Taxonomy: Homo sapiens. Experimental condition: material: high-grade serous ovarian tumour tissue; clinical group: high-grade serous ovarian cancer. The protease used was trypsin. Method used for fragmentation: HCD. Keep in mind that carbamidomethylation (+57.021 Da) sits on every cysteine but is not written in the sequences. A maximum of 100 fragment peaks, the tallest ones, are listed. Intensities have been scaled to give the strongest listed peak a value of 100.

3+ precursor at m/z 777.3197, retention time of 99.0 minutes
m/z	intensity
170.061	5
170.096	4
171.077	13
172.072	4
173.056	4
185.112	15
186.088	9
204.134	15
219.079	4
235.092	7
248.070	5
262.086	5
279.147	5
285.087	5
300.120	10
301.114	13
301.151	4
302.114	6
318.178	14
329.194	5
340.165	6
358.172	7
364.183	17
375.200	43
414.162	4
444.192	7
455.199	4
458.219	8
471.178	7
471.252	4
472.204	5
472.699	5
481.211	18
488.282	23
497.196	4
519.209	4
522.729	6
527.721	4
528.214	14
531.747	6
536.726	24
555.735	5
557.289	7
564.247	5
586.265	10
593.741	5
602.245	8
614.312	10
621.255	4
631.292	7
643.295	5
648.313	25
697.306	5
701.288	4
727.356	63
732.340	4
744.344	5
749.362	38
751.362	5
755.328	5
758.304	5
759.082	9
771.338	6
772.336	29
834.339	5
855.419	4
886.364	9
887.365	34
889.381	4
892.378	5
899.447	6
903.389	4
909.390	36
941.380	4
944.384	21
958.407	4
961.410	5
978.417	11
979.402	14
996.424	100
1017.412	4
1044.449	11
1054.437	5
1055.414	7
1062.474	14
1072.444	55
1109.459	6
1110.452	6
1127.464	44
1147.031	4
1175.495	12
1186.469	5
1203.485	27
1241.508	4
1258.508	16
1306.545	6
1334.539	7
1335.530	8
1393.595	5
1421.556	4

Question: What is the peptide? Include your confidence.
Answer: {"WDRQGEN(deam)GQMMSCTCLGNGK": "high"}

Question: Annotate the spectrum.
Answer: internal-GN = 172.072, internal-N(deam)G = 173.056, internal-QG = 186.088, y2 = 204.134, internal-MS = 219.079, internal-SC = 248.070, internal-CT = 262.086, internal-N(deam)GQ = 301.114, y3-NH3 = 301.151, b2 = 302.114, y3 = 318.178, y4-NH3 = 358.172, y4 = 375.200, y8^2 = 455.199, b3 = 458.219, y5-NH3 = 471.252, b8^2 = 472.699, y5 = 488.282, b9-H2O^2 = 527.721, b9-NH3^2 = 528.214, b9^2 = 536.726, b10^2 = 602.245, y6-NH3 = 631.292, b5 = 643.295, y6 = 648.313, y7-NH3 = 732.340, a6 = 744.344, y7 = 749.362, b6 = 772.336, b7 = 887.365, y8 = 909.390, b8 = 944.384, y9-H2O = 978.417, y9-NH3 = 979.402, y9 = 996.424, a9 = 1044.449, b9-H2O = 1054.437, b9-NH3 = 1055.414, b9 = 1072.444, y10-H2O = 1109.459, y10-H2O+i = 1110.452, y10 = 1127.464, a10 = 1175.495, b10-NH3 = 1186.469, b10 = 1203.485, y11 = 1258.508, b12 = 1421.556

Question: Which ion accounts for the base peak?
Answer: At m/z 996.424 the ion is y9, which denotes the last 9 residues (SCTCLGNGK), charge 1+.

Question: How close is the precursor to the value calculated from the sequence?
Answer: From the calculated m/z, 777.3187, an error of +1.2 ppm follows.

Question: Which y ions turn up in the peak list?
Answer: y2, y3, y4, y5, y6, y7, y8, y9, y10 and y11.